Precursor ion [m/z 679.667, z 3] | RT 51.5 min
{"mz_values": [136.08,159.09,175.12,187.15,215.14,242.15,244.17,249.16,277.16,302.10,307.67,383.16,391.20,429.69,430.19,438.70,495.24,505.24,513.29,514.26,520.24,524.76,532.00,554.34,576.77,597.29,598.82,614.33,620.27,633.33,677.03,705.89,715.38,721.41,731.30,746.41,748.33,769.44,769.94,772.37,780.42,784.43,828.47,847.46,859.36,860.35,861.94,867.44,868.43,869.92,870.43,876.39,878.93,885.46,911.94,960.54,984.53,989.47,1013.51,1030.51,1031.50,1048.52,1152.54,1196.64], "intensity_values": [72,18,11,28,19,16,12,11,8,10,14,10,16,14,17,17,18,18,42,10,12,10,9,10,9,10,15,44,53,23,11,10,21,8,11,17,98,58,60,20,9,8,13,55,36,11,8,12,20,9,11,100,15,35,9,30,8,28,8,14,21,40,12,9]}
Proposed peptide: TLWNQELYIQQDNSER
Confidence in the match: near certain
PTMs: none | Chemical formula: C88H133N25O31 | Intensity explained: 57% | Bond coverage: 10 of 15 | Organism: Homo sapiens | Precursor neutral mass: 2035.979 Da | Residues whose order the peaks leave open: T1-L2, W3-E6, S14-E15
Assigned peaks: imm. Y = 136.08 | imm. W = 159.09 | y1 = 175.12 | a2 = 187.15 | b2 = 215.14 | IQ internal = 242.15 | LY-CO internal = 249.16 | LY internal = 277.16 | y3 = 391.20 | y7-H2O²⁺ = 429.69 | y7-NH3²⁺ = 430.19 | y7²⁺ = 438.70 | y8²⁺ = 495.24 | y4 = 505.24 | y9²⁺ = 576.77 | y5 = 620.27 | y6-NH3 = 731.30 | y6 = 748.33 | b6 = 772.37 | y7-NH3 = 859.36 | b7-H2O = 867.44 | b7-NH3 = 868.43 | y7 = 876.39 | b7 = 885.46 | y14²⁺ = 911.94 | y8 = 989.47 | b8-H2O = 1030.51 | b8-NH3 = 1031.50 | b8 = 1048.52 | y9 = 1152.54

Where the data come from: Origin (species): Homo sapiens. Proteins were cut into peptides with trypsin. Note that fragmentation was by HCD.